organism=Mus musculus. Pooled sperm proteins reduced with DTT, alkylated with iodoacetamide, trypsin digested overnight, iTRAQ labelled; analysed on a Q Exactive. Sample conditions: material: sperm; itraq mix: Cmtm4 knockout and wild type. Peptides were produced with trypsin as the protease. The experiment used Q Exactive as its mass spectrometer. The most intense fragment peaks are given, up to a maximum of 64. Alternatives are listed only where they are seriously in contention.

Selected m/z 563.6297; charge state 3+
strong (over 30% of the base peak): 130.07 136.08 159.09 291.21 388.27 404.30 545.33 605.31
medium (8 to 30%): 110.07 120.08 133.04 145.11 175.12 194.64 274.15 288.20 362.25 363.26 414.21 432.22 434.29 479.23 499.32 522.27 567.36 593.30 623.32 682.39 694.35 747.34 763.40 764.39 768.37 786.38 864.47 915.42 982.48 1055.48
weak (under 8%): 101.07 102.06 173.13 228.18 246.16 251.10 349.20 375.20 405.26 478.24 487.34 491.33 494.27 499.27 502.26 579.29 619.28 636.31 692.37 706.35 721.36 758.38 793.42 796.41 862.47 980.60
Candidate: [+144.1021]-ETFTYEWTVPK[+144.1021]
Match confidence: very strong
Not ruled out: none in contention
Chemical formula: C75[13C]6H117N15[15N]2O22 | Calculated mass: 1687.8701 Da | Matched intensity: 49% | Backbone bonds with an ion: 9 of 10 | Source protein: Ceruloplasmin (Cp, Q61147) | Residues: 508-518 | Protein's organism: Mus musculus | Precursor neutral mass: 1687.867 Da | Stretches of unproven order: W7-T8
Peak assignments: 291.21 y1 | 388.27 y2 | 194.64 y2 2+ | 487.34 y3 | 274.15 b1 | 375.20 b2 | 522.27 b3 | 623.32 b4 | 786.38 b5 | 915.42 b6 | 605.31 b4-H2O | 768.37 b5-H2O | 246.16 a1 | 494.27 a3 | 758.38 a5 | 102.06 imm(E) | 120.08 imm(F) | 136.08 imm(Y) | 159.09 imm(W) | 145.11 tag ion